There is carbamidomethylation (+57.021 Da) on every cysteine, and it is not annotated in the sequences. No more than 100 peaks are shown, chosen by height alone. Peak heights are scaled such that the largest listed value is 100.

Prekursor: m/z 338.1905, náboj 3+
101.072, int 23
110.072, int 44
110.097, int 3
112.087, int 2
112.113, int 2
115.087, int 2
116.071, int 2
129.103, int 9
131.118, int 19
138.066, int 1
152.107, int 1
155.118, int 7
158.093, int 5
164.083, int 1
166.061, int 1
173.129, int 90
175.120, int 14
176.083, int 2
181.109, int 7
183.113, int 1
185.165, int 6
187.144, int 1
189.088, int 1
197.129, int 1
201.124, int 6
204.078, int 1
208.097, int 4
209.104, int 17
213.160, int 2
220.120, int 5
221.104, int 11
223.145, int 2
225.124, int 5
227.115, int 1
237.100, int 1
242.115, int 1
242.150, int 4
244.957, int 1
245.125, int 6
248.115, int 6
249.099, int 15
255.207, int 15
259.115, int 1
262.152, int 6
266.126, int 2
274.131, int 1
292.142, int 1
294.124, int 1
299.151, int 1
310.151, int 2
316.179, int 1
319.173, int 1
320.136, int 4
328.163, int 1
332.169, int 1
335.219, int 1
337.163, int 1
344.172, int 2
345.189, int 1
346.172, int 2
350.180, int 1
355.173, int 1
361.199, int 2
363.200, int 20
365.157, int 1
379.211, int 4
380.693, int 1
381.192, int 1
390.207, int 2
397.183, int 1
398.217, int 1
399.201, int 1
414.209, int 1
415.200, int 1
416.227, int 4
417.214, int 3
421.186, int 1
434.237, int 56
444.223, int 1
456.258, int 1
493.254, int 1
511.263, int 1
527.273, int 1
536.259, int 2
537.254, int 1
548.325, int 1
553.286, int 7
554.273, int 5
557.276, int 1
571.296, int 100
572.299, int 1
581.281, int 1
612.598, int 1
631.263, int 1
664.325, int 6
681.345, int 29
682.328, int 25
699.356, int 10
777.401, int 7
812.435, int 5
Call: TVLQHATSR
Reliability: secure, 99%
Alternatives: none close
Chemical formula: C42H73N15O14; Calculated monoisotopic mass: 1011.5461 Da; Precursor error: +3.5 ppm; Matched intensity: 76%; Backbone bonds with an ion: 8 of 8; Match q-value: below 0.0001; Observed mass: 1011.550 Da
Fragment matches:
y1: 175.120
y2: 262.152
y3: 363.200
y4: 434.237
y5: 571.296
y6: 699.356
y6 2+: 350.180
y7: 812.435
y8 2+: 456.258
b2: 201.124
y1-NH3: 158.093
y2-NH3: 245.125
y3-H2O: 345.189
y3-NH3: 346.172
y4-H2O: 416.227
y4-NH3: 417.214
y5-H2O: 553.286
y5-NH3: 554.273
y6-H2O: 681.345
y6-NH3: 682.328
b2-H2O: 183.113
a2: 173.129
int(HA-CO): 181.109
int(VL-CO): 185.165
int(TS): 189.088
int(HA): 209.104
int(VL): 213.160
int(LQ): 242.150
int(QH): 266.126
int(HAT-H2O): 292.142
int(HAT): 310.151
int(QHA): 337.163
int(LQH): 379.211
int(HATS): 397.183
Imm-Q: 101.072
Imm-H: 110.072
Imm-R-NH3: 112.087
y5 M+1: 572.299

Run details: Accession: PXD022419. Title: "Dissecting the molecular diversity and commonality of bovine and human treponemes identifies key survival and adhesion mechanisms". Conditions of this sample: material: cell pellet. Digestion was done with trypsin. The instrument was Q Exactive.